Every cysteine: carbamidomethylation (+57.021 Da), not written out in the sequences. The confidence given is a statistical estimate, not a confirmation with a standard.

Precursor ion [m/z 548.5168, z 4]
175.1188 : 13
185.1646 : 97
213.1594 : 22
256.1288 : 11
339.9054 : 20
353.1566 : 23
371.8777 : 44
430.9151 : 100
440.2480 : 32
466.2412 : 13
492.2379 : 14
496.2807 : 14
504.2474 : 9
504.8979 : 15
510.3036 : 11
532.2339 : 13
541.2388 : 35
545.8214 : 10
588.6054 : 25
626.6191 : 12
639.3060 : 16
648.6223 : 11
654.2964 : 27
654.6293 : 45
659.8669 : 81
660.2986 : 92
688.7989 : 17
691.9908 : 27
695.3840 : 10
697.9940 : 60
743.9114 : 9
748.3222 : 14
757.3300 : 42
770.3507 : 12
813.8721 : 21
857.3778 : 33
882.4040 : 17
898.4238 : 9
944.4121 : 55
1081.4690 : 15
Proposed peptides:
* VLTNHIHTGHHSSMFWMR 99%
Modified residues: none; Formula: C97H143N31O24S2; Calculated monoisotopic mass: 2190.0364 Da; Explained intensity: 58%; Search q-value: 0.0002; Protein match: Protein arginine N-methyltransferase 5 (PRMT5, O14744); Location: 137-154; Taxon: Homo sapiens; Precursor neutral mass: 2190.038 Da; Residues the ladder does not order: T8-H10, W16-M17
Identified fragments: y1 175.1188, a2 185.1646, b2 213.1594, internal TNH 353.1566, internal LTNH 466.2412, y3 492.2379, y8-H2O^2 532.2339, y8^2 541.2388, y14^3 588.6054, y15^3 626.6191, y4 639.3060, y16^3 660.2986, y11^2 688.7989, y17^3 697.9940, y12-H2O^2 748.3222, y12^2 757.3300, y5 770.3507, y13^2 813.8721, y6 857.3778, y14^2 882.4040, y7 944.4121, y8 1081.4690

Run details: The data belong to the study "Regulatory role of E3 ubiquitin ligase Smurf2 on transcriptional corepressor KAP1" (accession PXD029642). The sample was taken from Homo sapiens. Recorded for this sample: strain: HEK293T; material: cells; genotype: FLAG-KAP1 overexpression. The proteins underwent trypsin digestion. Fragmentation by HCD; spectra measured on Q Exactive.